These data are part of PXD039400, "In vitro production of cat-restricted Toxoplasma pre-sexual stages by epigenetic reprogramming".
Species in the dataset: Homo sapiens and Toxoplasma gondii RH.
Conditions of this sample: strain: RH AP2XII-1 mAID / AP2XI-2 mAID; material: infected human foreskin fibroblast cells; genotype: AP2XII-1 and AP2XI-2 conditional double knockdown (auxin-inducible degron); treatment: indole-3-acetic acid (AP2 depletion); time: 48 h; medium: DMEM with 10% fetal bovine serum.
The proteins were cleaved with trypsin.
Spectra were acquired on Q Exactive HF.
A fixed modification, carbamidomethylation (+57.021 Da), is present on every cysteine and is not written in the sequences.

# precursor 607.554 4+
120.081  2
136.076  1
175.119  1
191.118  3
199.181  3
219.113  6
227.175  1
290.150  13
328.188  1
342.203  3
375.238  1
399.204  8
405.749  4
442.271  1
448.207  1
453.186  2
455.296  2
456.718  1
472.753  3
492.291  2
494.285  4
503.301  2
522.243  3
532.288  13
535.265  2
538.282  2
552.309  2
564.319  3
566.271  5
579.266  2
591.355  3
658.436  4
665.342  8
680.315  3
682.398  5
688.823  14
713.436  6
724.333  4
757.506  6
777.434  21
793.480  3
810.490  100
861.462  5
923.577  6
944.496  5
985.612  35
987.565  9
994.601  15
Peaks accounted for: F immonium 120.081, Y immonium 136.076, y1 175.119, y6++ 399.204, y7-NH3++ 448.207, b4 453.186, y7++ 456.718, y8++ 522.243, b5 566.271, b6 665.342, y11-NH3++ 680.315, y11++ 688.823, y12++ 724.333, b8-H2O 861.462
Rank 1: [-17.0265]-QFGHLVLTTAYGIMDHEEARR (confidence 90%)
Formula: C107H163N31O32S; Monoisotopic mass: 2426.1801 Da; Cleavages seen: 9 of 20; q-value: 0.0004; Order not shown by the fragments: Q1-H4, L7-T9, Y11-I13, H16-R20
Likely also present: AFALPPLWGLK/2 at m/z 606.86, with b2 219.113, b3 290.150, y4 503.301, y6 713.436, y7 810.490, y9 994.601